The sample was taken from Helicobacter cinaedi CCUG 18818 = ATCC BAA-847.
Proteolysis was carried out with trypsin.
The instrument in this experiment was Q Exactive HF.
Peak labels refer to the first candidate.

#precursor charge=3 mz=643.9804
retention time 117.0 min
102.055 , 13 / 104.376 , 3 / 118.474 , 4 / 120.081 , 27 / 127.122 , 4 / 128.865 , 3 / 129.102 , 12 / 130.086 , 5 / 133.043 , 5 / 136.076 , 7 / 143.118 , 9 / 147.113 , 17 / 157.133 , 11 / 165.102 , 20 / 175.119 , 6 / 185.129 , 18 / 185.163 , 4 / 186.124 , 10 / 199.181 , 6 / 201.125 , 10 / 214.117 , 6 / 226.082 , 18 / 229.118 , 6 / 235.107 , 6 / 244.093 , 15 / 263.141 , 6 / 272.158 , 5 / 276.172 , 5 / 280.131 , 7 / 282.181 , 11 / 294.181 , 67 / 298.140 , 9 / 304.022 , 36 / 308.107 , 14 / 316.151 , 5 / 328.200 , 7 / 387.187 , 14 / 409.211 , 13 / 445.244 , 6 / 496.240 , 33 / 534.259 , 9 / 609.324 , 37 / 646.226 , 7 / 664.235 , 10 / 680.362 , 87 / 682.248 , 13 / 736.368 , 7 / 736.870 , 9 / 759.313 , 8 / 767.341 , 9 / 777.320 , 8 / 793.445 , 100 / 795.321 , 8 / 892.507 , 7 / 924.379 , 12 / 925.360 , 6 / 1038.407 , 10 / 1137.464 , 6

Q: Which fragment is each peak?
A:
ion	m/z
y1	147.113
y2	294.181
y3	409.211
y4	496.240
y5	609.324
y6	680.362
y7	793.445
y8	892.507
b2	308.107
b6	682.248
b8	924.379
b9	1038.407
y1-H2O	129.102
y1-NH3	130.086
y2-H2O	276.172
b6-H2O	664.235
b7-H2O	777.320
internal IA-CO	157.133
internal IA	185.129
internal NV-CO	186.124
internal LS	201.125
internal NV	214.117
internal EN-H2O	226.082
internal EN	244.093
internal ALS	272.158
internal LSD-H2O	298.140
internal LSD	316.151
internal ALSD	387.187
imm. E	102.055
imm. F	120.081
imm. C(cam)	133.043

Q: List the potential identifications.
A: FC(+57.02)STEGIENVIALSDFK
Match probability: 0.99

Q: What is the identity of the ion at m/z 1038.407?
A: Ion: b9. m/z: 1038.407. Corresponds to the first 9 residues (FCSTEGIEN), charge 1+.

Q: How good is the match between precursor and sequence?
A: Since the calculated m/z is 643.9803, the error works out to +0.2 ppm.

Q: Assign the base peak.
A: m/z: 793.445 | Ion: y7 | Description: the last 7 residues (IALSDFK), charge 1+

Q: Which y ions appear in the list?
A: y1, y2, y3, y4, y5, y6, y7 and y8.